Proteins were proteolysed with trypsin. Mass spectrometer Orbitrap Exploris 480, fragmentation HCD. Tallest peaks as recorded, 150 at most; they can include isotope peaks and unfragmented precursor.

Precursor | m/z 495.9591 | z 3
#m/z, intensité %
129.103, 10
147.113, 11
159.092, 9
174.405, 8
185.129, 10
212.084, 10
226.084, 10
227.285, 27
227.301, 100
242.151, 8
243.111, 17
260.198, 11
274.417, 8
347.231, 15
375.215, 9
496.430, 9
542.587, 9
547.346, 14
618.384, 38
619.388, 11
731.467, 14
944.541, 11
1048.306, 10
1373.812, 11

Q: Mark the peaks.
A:
| m/z | ion |
|---|---|
| 147.113 | y1 +K |
| 260.198 | y2 +I |
| 347.231 | y3 +S |
| 547.346 | y5 +SL |
| 618.384 | y6 +A |
| 731.467 | y7 +L |
| 185.129 | b2 +IA |
| 129.103 | y1-H2O |
| 619.388 | y6 M+1 |

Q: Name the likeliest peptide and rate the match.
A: IASIQNQLASLSIK - confident, 99%

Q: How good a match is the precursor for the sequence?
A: The deviation from the calculated m/z of 495.9594 is -0.5 ppm.

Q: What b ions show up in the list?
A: b2.

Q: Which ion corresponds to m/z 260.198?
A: m/z 260.198 is y2: the last 2 residues (IK), charge 1+.